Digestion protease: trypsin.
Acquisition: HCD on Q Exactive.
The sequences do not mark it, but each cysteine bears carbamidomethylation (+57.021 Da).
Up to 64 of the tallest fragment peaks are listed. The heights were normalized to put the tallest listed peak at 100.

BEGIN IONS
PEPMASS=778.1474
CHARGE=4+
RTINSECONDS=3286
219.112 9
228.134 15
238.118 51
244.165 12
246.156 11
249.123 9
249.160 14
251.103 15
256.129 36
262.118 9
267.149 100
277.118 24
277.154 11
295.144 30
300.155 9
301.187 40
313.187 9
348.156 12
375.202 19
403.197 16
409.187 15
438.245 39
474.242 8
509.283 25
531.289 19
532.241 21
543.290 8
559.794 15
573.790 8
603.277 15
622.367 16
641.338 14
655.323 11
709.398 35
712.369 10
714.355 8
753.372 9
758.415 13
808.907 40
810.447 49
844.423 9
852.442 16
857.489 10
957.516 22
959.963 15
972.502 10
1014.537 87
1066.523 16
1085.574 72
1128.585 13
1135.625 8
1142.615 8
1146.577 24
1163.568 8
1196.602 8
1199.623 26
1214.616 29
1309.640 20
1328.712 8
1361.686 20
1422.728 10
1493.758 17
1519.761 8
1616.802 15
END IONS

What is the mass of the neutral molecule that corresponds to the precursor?
In daltons, 3108.560, from (m/z − 1.00728) × 4.

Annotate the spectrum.
y2 +PK (244.17) | y3 +G (301.19) | y4 +H (438.25) | y5 +A (509.28) | y6 +L (622.37) | y7 +S (709.40) | y8 +T (810.45) | y9 +F (957.52) | y10 +G (1014.54) | y11 +A (1085.57) | y11 2+ (543.29) | y12 +E (1214.62) | y13 +F (1361.69) | y15 +SA (1519.76) | y16 +P (1616.80) | y16 2+ (808.91) | y17 2+ +A (844.42) | b2 +FF (295.14) | b3 +N (409.19) | b10 (1146.58) | b10 2+ (573.79) | b11 +Y (1309.64) | b11 2+ (655.32) | b12 +L (1422.73) | b13 +A (1493.76) | y12-H2O (1196.60) | a2 (267.15) | int(AF) (219.11) | int(NL) (228.13) | int(APS-H2O) (238.12) | int(FT) (249.12) | int(YL-CO) (249.16) | int(APS) (256.13) | int(FN) (262.12) | int(FE) (277.12) | int(YL) (277.15) | int(AFE) (348.16) | int(FNL) (375.20) | int(PSAF) (403.20) | int(PSAFE) (532.24) | int(PSAFEA) (603.28)

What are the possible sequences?
FFNLM[Oxidation]LAHGVYLAPSAFEAGFTSLAHGPK
Certainty: 0.99